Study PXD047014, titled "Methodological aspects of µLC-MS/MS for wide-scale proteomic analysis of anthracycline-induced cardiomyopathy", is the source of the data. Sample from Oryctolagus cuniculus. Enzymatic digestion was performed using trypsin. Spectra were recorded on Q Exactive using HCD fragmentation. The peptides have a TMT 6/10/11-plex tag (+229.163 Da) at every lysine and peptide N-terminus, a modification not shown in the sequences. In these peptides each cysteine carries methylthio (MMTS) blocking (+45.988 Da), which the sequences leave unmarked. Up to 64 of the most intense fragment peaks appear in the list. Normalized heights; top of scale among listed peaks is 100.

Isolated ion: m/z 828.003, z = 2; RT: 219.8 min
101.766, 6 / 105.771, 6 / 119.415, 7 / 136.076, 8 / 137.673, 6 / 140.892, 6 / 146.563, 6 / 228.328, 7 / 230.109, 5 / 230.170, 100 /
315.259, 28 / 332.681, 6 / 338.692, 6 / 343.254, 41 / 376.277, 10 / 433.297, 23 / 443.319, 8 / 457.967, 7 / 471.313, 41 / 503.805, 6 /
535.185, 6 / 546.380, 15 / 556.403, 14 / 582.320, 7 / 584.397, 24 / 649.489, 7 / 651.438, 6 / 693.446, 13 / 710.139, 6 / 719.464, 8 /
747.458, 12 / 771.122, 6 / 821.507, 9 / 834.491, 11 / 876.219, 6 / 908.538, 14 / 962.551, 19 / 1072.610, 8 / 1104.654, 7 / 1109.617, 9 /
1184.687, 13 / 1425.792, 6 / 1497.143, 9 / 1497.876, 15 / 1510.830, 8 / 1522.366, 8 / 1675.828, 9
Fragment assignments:
376.28: y1 +K
433.30: y2 +G
546.38: y3 +L
693.45: y4 +F
821.51: y5 +Q
908.54: y6 +S
1184.69: y8 +LY
343.25: b1 +L
471.31: b2 +Q
584.40: b3 +L
747.46: b4 +Y
834.49: b5 +S
962.55: b6 +Q
1109.62: b7 +F
315.26: a1
443.32: a2
556.40: a3
719.46: a4
136.08: imm(Y)
230.17: cleaved tag
Interpretation: LQLYSQFLGK (almost certain)
Modifications: only the fixed ones; Share of listed intensity explained: 69%; Bonds covered: 9 of 9